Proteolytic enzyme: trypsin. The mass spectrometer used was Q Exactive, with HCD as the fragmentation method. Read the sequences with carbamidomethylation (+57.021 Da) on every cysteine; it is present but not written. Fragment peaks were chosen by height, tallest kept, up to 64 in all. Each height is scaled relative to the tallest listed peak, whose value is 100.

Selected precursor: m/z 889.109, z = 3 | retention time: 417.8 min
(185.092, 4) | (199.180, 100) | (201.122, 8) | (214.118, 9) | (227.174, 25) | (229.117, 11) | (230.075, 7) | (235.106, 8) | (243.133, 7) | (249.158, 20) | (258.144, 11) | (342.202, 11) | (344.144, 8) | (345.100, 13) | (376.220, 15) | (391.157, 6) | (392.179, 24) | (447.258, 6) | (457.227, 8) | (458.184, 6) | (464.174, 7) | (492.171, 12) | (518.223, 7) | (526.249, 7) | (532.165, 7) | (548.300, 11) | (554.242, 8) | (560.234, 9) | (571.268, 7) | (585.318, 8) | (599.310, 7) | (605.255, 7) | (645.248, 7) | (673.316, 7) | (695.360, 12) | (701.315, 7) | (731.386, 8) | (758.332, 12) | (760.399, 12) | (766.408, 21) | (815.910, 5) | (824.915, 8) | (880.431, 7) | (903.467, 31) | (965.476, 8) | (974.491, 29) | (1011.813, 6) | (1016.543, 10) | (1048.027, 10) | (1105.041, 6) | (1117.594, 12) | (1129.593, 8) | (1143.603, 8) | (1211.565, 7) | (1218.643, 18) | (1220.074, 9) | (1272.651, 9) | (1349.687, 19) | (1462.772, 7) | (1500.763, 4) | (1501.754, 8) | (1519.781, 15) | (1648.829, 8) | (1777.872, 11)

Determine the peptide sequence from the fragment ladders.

Since the precursor at m/z 889.109 has charge 3+, its neutral mass is 2664.305 Da.

y ladder (C-terminus first), start = water + proton (19.018):
y? 376.220: +357.202 = a stretch of undetermined residues
y? 447.258: +71.038 = A
y? 548.300: +101.042 = T
y? 695.360: +147.060 = F
y? 766.408: +71.048 = A
y? 903.467: +137.059 = H
y? 1016.543: +113.076 = L/I
y? 1117.594: +101.051 = T
y? 1218.643: +101.049 = T
y? 1349.687: +131.044 = M
y? 1462.772: +113.085 = L/I
y? 1519.781: +57.009 = G
y? 1648.829: +129.048 = E
y? 1777.872: +129.043 = E
Gap from the last y ion to MH+: 887.44 = a stretch of undetermined residues

Reading from the N-terminal end, the b series starts at a proton (1.007):
b2 227.174: +226.167 = a gap consistent with L/I + L/I
b3 342.202: +115.028 = D
b4 457.227: +115.025 = D
b5 571.268: +114.041 = N

Across the two ladders, b 571.268 to the complement of y 1777.872: 317.18 = a stretch of undetermined residues

From these steps alone: (226.167 Da)DDN(317.18 Da)EEGLMTTLHAFTA(357.202 Da). L = Leu or Ile.

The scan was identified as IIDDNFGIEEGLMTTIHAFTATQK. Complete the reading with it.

II accounts for the 226.167 gap (calc. 226.168).
FGI accounts for the 317.18 gap (calc. 317.174).
TQK accounts for the 357.202 gap (calc. 357.201).
Whole peptide: calculated 2664.311 Da, measured 2664.305.

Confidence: 99%
Identified fragments: a2+ at 199.180 | int. ID-CO at 201.122 | b2+ at 227.174 | int. ID at 229.117 | int. DN at 230.075 | int. IE at 243.133 | y2-NH3+ at 258.144 | b3+ at 342.202 | int. IDD at 344.144 | int. DDN at 345.100 | y3+ at 376.220 | y4+ at 447.258 | b4+ at 457.227 | int. IDDN at 458.184 | int. DDNF at 492.171 | y5+ at 548.300 | b5-NH3+ at 554.242 | b5+ at 571.268 | y6+ at 695.360 | b6-NH3+ at 701.315 | b7-NH3+ at 758.332 | y14++ at 760.399 | y7+ at 766.408 | y15-H2O++ at 815.910 | y15++ at 824.915 | y16-H2O++ at 880.431 | y8+ at 903.467 | y18-H2O++ at 965.476 | y18++ at 974.491 | y9+ at 1016.543 | y19++ at 1048.027 | y20++ at 1105.041 | y10+ at 1117.594 | y22-NH3++ at 1211.565 | y11+ at 1218.643 | y22++ at 1220.074 | y12+ at 1349.687 | y13+ at 1462.772 | y14-H2O+ at 1501.754 | y14+ at 1519.781 | y15+ at 1648.829 | y16+ at 1777.872